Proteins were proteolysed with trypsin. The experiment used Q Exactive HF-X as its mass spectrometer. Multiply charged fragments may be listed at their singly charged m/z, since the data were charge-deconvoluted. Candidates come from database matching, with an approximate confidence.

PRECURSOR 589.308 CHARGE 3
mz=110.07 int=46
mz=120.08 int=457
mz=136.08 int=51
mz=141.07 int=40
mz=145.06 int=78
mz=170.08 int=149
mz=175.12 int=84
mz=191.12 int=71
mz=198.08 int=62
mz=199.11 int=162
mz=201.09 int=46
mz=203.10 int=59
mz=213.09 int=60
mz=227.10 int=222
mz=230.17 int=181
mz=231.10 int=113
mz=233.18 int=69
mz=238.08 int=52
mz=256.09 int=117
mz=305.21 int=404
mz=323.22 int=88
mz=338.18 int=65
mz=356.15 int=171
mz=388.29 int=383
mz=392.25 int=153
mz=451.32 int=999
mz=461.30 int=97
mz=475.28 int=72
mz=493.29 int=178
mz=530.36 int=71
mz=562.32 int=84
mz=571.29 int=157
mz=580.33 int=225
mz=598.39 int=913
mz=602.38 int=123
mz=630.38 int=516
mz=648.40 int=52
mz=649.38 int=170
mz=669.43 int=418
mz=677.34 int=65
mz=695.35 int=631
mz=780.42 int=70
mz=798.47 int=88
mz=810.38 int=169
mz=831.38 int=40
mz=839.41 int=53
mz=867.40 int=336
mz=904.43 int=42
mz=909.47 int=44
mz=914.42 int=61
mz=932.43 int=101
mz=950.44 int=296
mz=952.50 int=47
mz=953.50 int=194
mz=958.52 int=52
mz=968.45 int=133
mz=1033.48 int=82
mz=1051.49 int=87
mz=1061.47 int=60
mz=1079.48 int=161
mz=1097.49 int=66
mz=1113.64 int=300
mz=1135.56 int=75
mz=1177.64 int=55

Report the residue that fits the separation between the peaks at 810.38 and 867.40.
The residue matching the gap of 57.02 is glycine (G), residue mass 57.02.

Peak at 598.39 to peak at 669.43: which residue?
They sit 71.04 apart, and that matches alanine (A) (residue mass 71.04).

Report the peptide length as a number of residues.
11 residues in total.

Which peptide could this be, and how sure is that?
(tmtpro)-STSDN(deam)GTEAFK(tmtpro)
Est. probability: 99%
Also possible: -

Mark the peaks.
120.08 -> immonium F, 201.09 -> int(EA), 203.10 -> int(TE-CO), 213.09 -> int(TE-H2O), 231.10 -> int(TE), 305.21 -> tag ion, 392.25 -> b1+, 451.32 -> y1+, 475.28 -> b2-H2O+, 493.29 -> b2+, 562.32 -> b3-H2O+, 580.33 -> b3+, 598.39 -> y2+, 669.43 -> y3+, 677.34 -> b4-H2O+, 695.35 -> b4+, 798.47 -> y4+, 810.38 -> b5+, 839.41 -> a6+, 867.40 -> b6+, 950.44 -> b7-H2O+, 968.45 -> b7+, 1079.48 -> b8-H2O+, 1097.49 -> b8+

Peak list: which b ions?
b1, b2, b3, b4, b5, b6, b7 and b8.

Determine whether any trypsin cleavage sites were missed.
Zero.

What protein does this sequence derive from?
Sorbin and SH3 domain-containing protein 2 isoform X1 (SORBS2, A0A9F5MUI1), residues 472 to 482.

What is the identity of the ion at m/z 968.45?
m/z 968.45, ion b7+, the first 7 residues (STSDNGT), charge 1+.